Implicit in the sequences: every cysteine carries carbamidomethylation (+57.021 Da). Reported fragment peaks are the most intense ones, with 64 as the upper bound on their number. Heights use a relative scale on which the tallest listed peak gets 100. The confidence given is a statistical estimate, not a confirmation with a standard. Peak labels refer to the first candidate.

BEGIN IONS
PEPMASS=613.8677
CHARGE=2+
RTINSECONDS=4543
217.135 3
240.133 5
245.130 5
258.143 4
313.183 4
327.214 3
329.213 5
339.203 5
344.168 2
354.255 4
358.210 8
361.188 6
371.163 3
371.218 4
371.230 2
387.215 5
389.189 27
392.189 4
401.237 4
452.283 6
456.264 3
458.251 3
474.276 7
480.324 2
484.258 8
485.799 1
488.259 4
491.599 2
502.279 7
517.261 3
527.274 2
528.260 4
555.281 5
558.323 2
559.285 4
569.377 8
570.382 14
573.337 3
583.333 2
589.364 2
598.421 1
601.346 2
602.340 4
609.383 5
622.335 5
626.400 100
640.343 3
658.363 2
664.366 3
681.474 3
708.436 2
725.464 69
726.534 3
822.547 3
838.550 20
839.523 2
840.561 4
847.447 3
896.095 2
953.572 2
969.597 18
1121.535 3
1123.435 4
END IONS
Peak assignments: 569.377: y5; 626.400: y6 +G; 725.464: y7 +V; 838.550: y8 +I; 969.597: y9 +M; 258.143: b3 +GSI; 389.189: b4 +M; 502.279: b5 +I; 601.346: b6 +V; 658.363: b7 +G; 609.383: y6-NH3; 708.436: y7-NH3; 240.133: b3-H2O; 484.258: b5-H2O; 583.333: b6-H2O; 640.343: b7-H2O; 474.276: a5
Interpretation: GSIMIVGPLLAR
Estimated probability: 90%
Elemental formula: C55H99N15O14S | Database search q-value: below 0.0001 | Organism: Flavobacterium johnsoniae | Measured neutral mass: 1225.721 Da | Order taken from the database: G1-I3, P8-R12

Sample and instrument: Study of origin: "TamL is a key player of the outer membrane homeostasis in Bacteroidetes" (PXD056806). This sample is of Flavobacterium johnsoniae origin. Recorded for this sample: medium: CYE medium. Proteins were cut into peptides with trypsin. Run on timsTOF Pro.